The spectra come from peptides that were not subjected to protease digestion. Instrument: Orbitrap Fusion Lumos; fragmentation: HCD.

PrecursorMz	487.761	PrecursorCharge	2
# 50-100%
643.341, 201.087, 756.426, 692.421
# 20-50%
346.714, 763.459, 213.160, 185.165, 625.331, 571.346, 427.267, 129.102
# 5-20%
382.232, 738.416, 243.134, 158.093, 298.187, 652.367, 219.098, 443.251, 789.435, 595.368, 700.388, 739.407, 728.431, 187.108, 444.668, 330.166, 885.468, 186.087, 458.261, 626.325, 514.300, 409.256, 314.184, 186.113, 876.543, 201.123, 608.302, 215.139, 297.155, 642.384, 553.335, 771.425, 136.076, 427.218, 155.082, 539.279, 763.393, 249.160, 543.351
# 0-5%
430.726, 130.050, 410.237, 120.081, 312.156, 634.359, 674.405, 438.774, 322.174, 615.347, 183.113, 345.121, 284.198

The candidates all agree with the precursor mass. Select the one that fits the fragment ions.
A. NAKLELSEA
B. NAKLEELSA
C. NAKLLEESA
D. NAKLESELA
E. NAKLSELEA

E, sequence NAKLSELEA. Matched ions (b and y): 7 for A, 5 for B, 5 for C, 7 for D and 10 for E.

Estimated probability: 0.99
Peaks accounted for: 219.098 -> y2 +EA | 789.435 -> y7 | 186.087 -> b2 +NA | 314.184 -> b3 +K | 427.267 -> b4 +L | 514.300 -> b5 +S | 643.341 -> b6 +E | 322.174 -> b6 2+ | 756.426 -> b7 +L | 885.468 -> b8 +E | 201.087 -> y2-H2O | 771.425 -> y7-H2O | 297.155 -> b3-NH3 | 409.256 -> b4-H2O | 410.237 -> b4-NH3 | 625.331 -> b6-H2O | 738.416 -> b7-H2O | 158.093 -> a2 | 615.347 -> a6 | 728.431 -> a7 | 183.113 -> internal LS-H2O | 201.123 -> internal LS | 215.139 -> internal EL-CO | 243.134 -> internal EL | 312.156 -> internal LSE-H2O | 330.166 -> internal LSE | 443.251 -> internal LSEL | 458.261 -> internal KLSE